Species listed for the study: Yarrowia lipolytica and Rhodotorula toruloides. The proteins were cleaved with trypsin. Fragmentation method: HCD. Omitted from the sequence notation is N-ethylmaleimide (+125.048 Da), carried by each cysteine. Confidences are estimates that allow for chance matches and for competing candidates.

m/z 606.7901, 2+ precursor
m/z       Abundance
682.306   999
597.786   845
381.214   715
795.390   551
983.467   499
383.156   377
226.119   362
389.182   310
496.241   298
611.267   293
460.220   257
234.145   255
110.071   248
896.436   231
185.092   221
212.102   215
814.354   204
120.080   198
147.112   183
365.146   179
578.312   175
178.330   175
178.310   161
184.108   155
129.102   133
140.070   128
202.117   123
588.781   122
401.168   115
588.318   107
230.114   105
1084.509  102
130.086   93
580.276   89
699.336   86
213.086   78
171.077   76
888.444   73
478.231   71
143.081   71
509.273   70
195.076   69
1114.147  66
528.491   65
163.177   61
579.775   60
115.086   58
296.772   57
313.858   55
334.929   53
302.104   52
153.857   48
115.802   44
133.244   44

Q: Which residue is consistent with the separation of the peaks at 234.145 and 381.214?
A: The gap amounts to 147.069; the matching residue is phenylalanine (F) at residue mass 147.068.

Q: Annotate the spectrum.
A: 147.112 [y1]; 234.145 [y2]; 381.214 [y3]; 496.241 [y4]; 611.267 [y5]; 682.306 [y6]; 795.390 [y7]; 896.436 [y8]; 983.467 [y9]; 1084.509 [y10]; 230.114 [b2]; 129.102 [y1-H2O]; 130.086 [y1-NH3]; 478.231 [y4-H2O]; 212.102 [b2-H2O]; 213.086 [b2-NH3]; 401.168 [b4-NH3]; 699.336 [b7-H2O]; 814.354 [b8-H2O]; 202.117 [a2]; 597.786 [parent-H2O^2]; 120.080 [imm F]

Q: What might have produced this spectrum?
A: QTSTLADDFSK
Probability correct: 0.99

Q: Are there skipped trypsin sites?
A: No missed cleavages.

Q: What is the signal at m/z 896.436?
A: What appears at m/z 896.436 is y8, namely the last 8 residues (TLADDFSK), charge 1+.

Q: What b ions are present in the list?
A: b2.